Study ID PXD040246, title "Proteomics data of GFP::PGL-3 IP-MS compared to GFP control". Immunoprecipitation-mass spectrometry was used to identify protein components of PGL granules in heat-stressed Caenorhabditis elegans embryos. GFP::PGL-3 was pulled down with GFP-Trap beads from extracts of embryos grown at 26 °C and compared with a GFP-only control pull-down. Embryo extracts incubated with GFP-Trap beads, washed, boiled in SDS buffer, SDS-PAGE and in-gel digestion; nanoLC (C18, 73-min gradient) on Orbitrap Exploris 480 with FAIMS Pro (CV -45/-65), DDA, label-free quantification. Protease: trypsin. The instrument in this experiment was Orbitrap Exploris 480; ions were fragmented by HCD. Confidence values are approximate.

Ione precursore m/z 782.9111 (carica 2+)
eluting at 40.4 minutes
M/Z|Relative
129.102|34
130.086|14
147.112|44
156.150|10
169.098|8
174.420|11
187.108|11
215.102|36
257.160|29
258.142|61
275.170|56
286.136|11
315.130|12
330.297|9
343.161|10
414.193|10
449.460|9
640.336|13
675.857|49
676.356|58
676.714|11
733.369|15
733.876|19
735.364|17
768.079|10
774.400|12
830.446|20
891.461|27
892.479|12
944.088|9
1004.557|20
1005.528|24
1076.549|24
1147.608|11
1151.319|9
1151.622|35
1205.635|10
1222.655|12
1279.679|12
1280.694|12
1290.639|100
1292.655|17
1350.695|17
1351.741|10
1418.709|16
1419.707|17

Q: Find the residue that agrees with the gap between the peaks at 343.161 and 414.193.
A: That is a gap of 71.032, so it matches alanine (A) (residue mass 71.037).

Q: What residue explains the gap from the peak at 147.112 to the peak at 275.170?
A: gap=128.058; residue=glutamine (Q); residue mass=128.059

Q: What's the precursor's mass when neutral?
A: Using (m/z − 1.00728) × 2, the mass is 1563.808 Da.

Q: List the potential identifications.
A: VDAGAFIRPTFDQK (99%)

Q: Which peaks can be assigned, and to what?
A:
| m/z | ion |
|---|---|
| 129.102 | y1-H2O |
| 130.086 | y1-NH3 |
| 147.112 | y1 |
| 187.108 | a2 |
| 215.102 | b2 |
| 257.160 | y2-H2O |
| 258.142 | a3 |
| 275.170 | y2 |
| 286.136 | b3 |
| 315.130 | internal DAGA |
| 343.161 | b4 |
| 414.193 | b5 |
| 640.336 | y11++ |
| 675.857 | y12++ |
| 676.356 | y12++ isotope |
| 733.369 | y13++ |
| 733.876 | y13++ isotope |
| 735.364 | y6 |
| 774.400 | parent-NH3++ |
| 830.446 | b8 |
| 891.461 | y7 |
| 1004.557 | y8 |
| 1151.622 | y9 |
| 1205.635 | y10-NH3 |
| 1222.655 | y10 |
| 1279.679 | y11 |
| 1290.639 | b12 |
| 1350.695 | y12 |
| 1418.709 | b13 |
| 1419.707 | b13 isotope |

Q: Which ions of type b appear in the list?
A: b2, b3, b4, b5, b8, b12 and b13.